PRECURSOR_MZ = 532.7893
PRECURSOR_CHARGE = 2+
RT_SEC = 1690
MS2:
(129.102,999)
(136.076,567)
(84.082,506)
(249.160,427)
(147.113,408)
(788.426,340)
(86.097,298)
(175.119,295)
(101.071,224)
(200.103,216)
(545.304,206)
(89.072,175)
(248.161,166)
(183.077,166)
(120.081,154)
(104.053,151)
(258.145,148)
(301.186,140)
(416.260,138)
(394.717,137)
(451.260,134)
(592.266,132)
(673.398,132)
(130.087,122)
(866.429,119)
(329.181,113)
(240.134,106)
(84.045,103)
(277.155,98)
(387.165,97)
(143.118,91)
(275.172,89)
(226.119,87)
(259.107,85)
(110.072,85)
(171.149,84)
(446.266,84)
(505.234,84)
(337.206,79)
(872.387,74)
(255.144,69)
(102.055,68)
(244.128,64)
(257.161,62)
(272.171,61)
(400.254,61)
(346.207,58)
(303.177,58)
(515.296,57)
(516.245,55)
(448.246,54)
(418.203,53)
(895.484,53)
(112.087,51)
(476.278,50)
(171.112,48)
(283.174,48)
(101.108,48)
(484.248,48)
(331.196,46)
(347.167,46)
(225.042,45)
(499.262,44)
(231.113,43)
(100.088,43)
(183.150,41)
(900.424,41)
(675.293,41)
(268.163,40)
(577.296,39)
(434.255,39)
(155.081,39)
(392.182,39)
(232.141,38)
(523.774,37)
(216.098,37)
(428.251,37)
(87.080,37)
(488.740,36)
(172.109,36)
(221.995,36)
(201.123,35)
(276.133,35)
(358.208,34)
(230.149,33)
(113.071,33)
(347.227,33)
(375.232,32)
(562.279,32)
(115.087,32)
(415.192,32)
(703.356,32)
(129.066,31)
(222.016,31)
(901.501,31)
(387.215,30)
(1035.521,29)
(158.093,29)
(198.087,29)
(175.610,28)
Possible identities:
1) YLDKELAGR	very strong, 99%
Mods: none; Chemical formula: C47H77N13O15; Mass error: -2.0 ppm; Explained intensity: 37%; Cleavages seen: 8 of 8; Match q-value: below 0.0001; Neutral mass: 1063.564 Da; Residues the ladder does not order: none
Ion assignments: {"Imm-E-H2O": 84.045, "Imm-K-NH3": 84.082, "Imm-L/I": 86.097, "Imm-K": 101.108, "Imm-E": 102.055, "Imm-R-NH3": 112.087, "Imm-Y": 136.076, "y1-NH3": 158.093, "y1": 175.119, "y2": 232.141, "a2": 249.160, "b2": 277.155, "y3": 303.177, "y6 2+": 337.206, "b3": 392.182, "y7 2+": 394.717, "y4": 416.260, "y8 2+": 451.260, "y5": 545.304, "y6": 673.398, "y7": 788.426, "y8": 901.501}

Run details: Species of origin: Homo sapiens. Recorded for this sample: strain: HEK293; material: cell lysate; extract: GFP-Trap affinity pull-down. Peptides were produced with trypsin as the protease. Fragmentation was carried out by HCD, with Q Exactive HF-X as the instrument.